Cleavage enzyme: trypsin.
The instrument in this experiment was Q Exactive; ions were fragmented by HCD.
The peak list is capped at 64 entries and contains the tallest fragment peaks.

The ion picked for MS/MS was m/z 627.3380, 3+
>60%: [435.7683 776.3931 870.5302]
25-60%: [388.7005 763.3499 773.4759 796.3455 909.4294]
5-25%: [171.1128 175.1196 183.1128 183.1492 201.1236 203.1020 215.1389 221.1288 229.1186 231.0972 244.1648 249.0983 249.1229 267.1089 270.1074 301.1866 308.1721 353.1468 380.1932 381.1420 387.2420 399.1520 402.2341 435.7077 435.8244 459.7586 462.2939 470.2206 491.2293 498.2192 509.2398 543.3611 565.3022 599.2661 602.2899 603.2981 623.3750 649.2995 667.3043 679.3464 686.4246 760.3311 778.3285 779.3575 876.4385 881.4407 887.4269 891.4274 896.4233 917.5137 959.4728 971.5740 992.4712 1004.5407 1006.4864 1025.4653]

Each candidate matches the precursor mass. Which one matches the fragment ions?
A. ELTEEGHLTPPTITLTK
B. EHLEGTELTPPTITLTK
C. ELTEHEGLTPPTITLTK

It is B, EHLEGTELTPPTITLTK. Matched b and y ions stand at 8 for A, 12 for B and 8 for C.

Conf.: confident, 99%
Explained peaks: 203.1020 [int(TE-CO)] | 215.1389 [int(LT)] | 231.0972 [int(TE)] | 249.0983 [b2-H2O] | 267.1089 [b2] | 380.1932 [b3] | 387.2420 [y7²⁺] | 435.7683 [y8²⁺] | 462.2939 [y4] | 491.2293 [b4-H2O] | 509.2398 [b4] | 623.3750 [int(PPTITL)] | 649.2995 [b6-H2O] | 667.3043 [b6] | 773.4759 [y7] | 796.3455 [b7] | 870.5302 [y8] | 881.4407 [a8] | 891.4274 [b8-H2O] | 909.4294 [b8] | 971.5740 [y9] | 992.4712 [b9-H2O]
Another precursor seems to contribute: GLHPWDGITEPNYTGPK, 3+, precursor 627.98. Ions: 171.1128 [b2] | 244.1648 [y2] | 301.1866 [y3] | 308.1721 [b3] | 402.2341 [y4] | 565.3022 [y5] | 763.3499 [b7] | 776.3931 [y7] | 876.4385 [b8] | 1006.4864 [y9]